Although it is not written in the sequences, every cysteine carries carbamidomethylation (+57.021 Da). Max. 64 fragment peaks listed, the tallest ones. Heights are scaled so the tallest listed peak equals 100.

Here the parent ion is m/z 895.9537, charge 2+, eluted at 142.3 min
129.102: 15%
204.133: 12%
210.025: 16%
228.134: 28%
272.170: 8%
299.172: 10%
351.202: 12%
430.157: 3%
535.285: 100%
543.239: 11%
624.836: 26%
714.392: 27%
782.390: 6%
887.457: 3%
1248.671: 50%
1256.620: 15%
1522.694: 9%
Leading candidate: INAEDPKNNFLPSFGK [0.90]
Modified residues: none | Calculated monoisotopic mass: 1789.8999 Da | Error: -3.9 ppm | Intensity explained: 90% | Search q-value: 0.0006 | Protein: Biotin carboxylase (pycA, Q88C36) | Location: 337-352 | Protein's organism: Pseudomonas putida
Marked peaks:
129.102: 15% y1-H2O
204.133: 12% y2
210.025: 16% n/a
228.134: 28% b2
272.170: 8% n/a
299.172: 10% b3
351.202: 12% y3
430.157: 3% internal NAED
535.285: 100% y5
543.239: 11% b5
624.836: 26% y11++
714.392: 27% internal PKNNFL
782.390: 6% y14++
887.457: 3% n/a
1248.671: 50% y11
1256.620: 15% b11
1522.694: 9% n/a

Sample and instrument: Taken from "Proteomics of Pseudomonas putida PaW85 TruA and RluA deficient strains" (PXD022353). Taxonomy: Pseudomonas putida KT2440. The sample: strain: PaW85 (KT2440 isogenic); material: whole cells; genotype: rluA deletion; medium: M9 glucose + casamino acids; time: mid-log phase. Proteins were subjected to digestion with trypsin. Spectra were acquired on LTQ Orbitrap XL.